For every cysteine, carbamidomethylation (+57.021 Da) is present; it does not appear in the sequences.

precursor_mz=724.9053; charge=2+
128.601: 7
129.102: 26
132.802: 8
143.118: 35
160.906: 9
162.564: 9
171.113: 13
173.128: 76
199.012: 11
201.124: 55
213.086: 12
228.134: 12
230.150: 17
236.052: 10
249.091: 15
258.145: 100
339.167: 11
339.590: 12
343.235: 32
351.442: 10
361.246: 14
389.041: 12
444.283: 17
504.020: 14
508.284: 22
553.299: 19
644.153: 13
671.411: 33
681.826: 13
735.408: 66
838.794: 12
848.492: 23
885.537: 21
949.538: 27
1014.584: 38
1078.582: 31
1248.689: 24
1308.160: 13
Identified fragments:
- 258.145: b3
- 173.128: a2
- 735.408: y7
- 201.124: b2
- 1014.584: y10-64
- 143.118: int. LG-28
- 671.411: y7-64
- 343.235: y3-18
- 1078.582: y10
- 949.538: y9
- 1248.689: y12
- 848.492: y8
- 508.284: y4
- 885.537: y9-64
- 444.283: y4-64
- 230.150: a3
- 249.091: int. M[+15.9949]T
- 361.246: y3
- 171.113: int. LG
- 228.134: int. LGG
Assignment: SLGIETLGGIM[+15.9949]TKL - high, 99%
Mods: oxidation on M11 | Formula: C63H113N15O21S | Calculated monoisotopic mass: 1447.7956 Da | Share of listed intensity explained: 75% | Cleavages seen: 8 of 13 | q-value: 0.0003 | From protein: Heat shock protein hsp-6 (hsp-6, P11141) | Residues: 423-436 | Organism: Caenorhabditis elegans | Order taken from the database: S1-L2, G8-I10, T12-L14

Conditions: The sample analysed here came from Caenorhabditis elegans. Sample details: strain: syp-4::ha(ie29); gfp::cosa-1(meIs8); genotype: HA-tagged SYP-4, GFP-tagged COSA-1; material: meiotic nuclei from germline; time: young adult (48 hours after L1); medium: peptone-enriched nematode growth medium with E. coli OP50; treatment: bait: anti-HA antibody (SYP-4::HA); extract: anti-HA immunoprecipitation, in-gel digestion. The protease used was chymotrypsin.